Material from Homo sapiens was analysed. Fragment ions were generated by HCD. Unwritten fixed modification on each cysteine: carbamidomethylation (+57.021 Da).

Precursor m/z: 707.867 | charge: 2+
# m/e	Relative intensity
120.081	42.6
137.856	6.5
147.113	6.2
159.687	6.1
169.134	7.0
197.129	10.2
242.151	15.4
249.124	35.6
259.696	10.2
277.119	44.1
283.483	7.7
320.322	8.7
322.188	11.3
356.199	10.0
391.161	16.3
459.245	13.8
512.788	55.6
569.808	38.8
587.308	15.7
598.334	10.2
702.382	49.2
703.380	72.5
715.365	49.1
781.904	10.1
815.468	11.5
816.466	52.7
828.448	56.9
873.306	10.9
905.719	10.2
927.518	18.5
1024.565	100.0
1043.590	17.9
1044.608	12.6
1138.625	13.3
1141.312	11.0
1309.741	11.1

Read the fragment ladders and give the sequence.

Precursor: m/z 707.867; charge: 2+; neutral mass: 1413.719 Da.

The y series is read from the C-terminus and starts from water plus a proton (19.018):
y2 322.188: +303.170 = a gap (could be F + R, in either order)
y3 459.245: +137.057 = H
y4 587.308: +128.063 = Q
y5 715.365: +128.057 = Q
y6 828.448: +113.083 = L/I
y7 927.518: +99.070 = V
y8 1024.565: +97.047 = P
y9 1138.625: +114.060 = N
From the last y ion to the intact peptide (MH+): 276.10 = a gap (could be E + F, in either order)

Starting from a proton (1.007), the b series reads from the N-terminus:
b2 277.119: +276.112 = a gap (could be E + F, in either order)
b3 391.161: +114.042 = N

Putting the steps together: (276.112 Da)NPVLQQH(303.170 Da). This is not a full sequence. Any L could be I.

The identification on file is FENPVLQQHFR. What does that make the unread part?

FE weighs 276.111, for the gap of 276.112.
FR weighs 303.170, for the gap of 303.170.
The whole peptide comes to 1413.715 Da, against 1413.719 measured.

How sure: confident, 99%
Interpreted peaks:
120.081,Imm-F
169.134,PV-CO internal
197.129,PV internal
242.151,LQ internal
249.124,a2
277.119,b2
322.188,y2
391.161,b3
459.245,y3
512.788,y8^2
569.808,y9^2
587.308,y4
715.365,y5
828.448,y6
927.518,y7
1024.565,y8
1138.625,y9